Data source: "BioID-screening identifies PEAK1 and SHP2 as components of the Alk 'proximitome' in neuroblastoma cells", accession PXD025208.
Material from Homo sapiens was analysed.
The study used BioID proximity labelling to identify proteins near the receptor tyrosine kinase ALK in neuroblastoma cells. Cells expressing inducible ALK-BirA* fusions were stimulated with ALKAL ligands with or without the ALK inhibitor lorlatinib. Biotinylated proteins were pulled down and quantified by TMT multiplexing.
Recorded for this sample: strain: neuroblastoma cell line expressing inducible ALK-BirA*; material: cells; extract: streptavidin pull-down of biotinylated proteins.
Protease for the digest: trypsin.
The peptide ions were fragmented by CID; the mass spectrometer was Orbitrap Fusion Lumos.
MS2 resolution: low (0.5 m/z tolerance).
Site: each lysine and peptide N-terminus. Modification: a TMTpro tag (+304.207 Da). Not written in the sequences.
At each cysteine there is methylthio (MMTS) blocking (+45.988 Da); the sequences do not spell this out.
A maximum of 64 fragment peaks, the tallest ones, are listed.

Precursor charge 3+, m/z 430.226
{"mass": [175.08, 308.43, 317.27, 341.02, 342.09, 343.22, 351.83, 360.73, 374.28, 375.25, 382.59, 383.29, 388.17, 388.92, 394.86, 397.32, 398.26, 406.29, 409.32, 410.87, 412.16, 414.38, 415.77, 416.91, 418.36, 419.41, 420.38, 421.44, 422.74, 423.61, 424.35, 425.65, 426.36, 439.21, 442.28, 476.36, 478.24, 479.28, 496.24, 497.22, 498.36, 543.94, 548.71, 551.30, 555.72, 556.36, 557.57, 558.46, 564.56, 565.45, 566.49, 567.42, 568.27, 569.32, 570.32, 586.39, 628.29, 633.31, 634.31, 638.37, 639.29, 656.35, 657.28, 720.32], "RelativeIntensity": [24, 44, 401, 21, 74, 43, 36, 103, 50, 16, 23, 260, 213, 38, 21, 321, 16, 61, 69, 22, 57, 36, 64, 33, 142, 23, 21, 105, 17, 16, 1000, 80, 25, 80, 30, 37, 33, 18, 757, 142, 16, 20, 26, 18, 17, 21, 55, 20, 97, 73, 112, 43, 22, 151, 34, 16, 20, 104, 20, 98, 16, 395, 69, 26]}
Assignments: 175.08 [y1 +R], 439.21 [y3 +TY], 496.24 [y4 +G], 633.31 [y5 +H], 317.27 [y5++], 720.32 [y6 +S], 360.73 [y6++], 442.28 [y7++ +Y], 406.29 [b1 +T], 569.32 [b2 +Y], 656.35 [b3 +S], 397.32 [b4++ +H], 425.65 [b5++ +G], 476.36 [b6++ +T], 638.37 [b3-H2O], 388.17 [b4-H2O++], 424.35 [prec-H2O+++], 497.22 [y4 isotope], 570.32 [b2 isotope], 634.31 [y5 isotope], 639.29 [b3-H2O isotope], 657.28 [b3 isotope]
Best match: TYSHGTYR
Probability: 0.99
Share of listed intensity explained: 69% | Backbone bonds with an ion: 7 of 7 | Protein: Lysine-specific demethylase RSBN1L (RSBN1L, Q6PCB5) | Protein positions: 452-459 | Neutral mass: 1287.656 Da